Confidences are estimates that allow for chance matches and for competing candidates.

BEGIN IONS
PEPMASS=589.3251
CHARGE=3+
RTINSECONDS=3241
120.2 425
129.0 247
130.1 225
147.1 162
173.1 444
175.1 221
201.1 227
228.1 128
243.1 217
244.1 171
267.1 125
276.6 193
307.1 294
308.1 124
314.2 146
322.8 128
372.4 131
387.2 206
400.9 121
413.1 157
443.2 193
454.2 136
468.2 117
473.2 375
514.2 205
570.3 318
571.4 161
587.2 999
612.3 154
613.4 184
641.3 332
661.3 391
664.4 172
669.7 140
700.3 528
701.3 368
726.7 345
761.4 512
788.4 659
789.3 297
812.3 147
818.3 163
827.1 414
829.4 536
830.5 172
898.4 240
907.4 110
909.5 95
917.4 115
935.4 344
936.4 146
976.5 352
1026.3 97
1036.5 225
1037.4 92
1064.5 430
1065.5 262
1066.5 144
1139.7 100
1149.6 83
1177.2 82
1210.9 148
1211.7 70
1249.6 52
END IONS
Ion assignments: 147.1 (y1 +K) | 664.4 (y5) | 761.4 (y6 +P) | 898.4 (y7 +H) | 1026.3 (y8 +Q) | 514.2 (y8++) | 1139.7 (y9 +L) | 570.3 (y9++) | 669.7 (y11++ +QA) | 726.7 (y12++ +N) | 827.1 (y14++ +SI) | 201.1 (b2 +IS) | 314.2 (b3 +I) | 1249.6 (b11) | 129.0 (y1-H2O) | 387.2 (y3-NH3) | 173.1 (a2) | 120.2 (imm. F)
Sequence: ISINQALQHPFIQEK
Probability: 99%
Bonds covered: 11 of 14
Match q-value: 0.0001
Order not shown by the fragments: Q5-A6, I12-E14

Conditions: In terms of species, the sample is from Xenopus laevis. The sample: material: egg extract; extract: biotinylated H3.3 N-terminal tail peptide pull-down, streptavidin beads. Peptides were produced with trypsin as the protease. For these measurements the instrument was Orbitrap Fusion and fragmentation was done by HCD. Fragment masses are of low resolution, good to about 0.5 m/z.